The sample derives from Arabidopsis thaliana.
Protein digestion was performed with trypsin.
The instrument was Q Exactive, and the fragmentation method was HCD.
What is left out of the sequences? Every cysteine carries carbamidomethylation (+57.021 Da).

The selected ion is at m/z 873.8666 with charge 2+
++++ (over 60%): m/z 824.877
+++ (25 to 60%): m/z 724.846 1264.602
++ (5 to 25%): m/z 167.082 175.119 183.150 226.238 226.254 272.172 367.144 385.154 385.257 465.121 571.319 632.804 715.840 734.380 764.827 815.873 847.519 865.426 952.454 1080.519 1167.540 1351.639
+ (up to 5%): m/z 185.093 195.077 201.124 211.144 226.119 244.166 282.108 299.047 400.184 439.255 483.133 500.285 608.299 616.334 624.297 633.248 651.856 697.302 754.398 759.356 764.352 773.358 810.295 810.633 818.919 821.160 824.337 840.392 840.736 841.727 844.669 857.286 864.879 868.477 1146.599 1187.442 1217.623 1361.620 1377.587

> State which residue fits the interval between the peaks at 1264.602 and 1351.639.
Spacing 87.037 -> serine (S), residue mass 87.032.

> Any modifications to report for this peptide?
Yes (phosphorylation on S2).

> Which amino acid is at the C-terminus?
Residue: arginine (R).

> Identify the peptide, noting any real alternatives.
MS(+79.97)PSPSQSMYADIPR (98%)

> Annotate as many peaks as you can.
175.119 is y1, 272.172 is y2, 385.257 is y3, 500.285 is y4, 571.319 is y5, 734.380 is y6, 865.426 is y7, 952.454 is y8, 1080.519 is y9, 1167.540 is y10, 1264.602 is y11, 632.804 is y11++, 1351.639 is y12, 724.846 is y13++, 299.047 is b2, 483.133 is b4, 624.297 is y11-NH3++, 715.840 is y13-H2O++, 759.356 is y14-H3PO4++, 385.154 is b4-H3PO4, 465.121 is b4-H2O, 697.302 is b7-H3PO4, 1377.587 is b13-H3PO4, 824.877 is parent-H3PO4++, 167.082 is PS-H2O internal, 183.150 is IP-CO internal, 185.093 is PS internal, 211.144 is IP internal, 400.184 is SPSQ internal

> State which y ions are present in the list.
y1, y2, y3, y4, y5, y6, y7, y8, y9, y10, y11, y12 and y13.

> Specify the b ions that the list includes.
b2 and b4.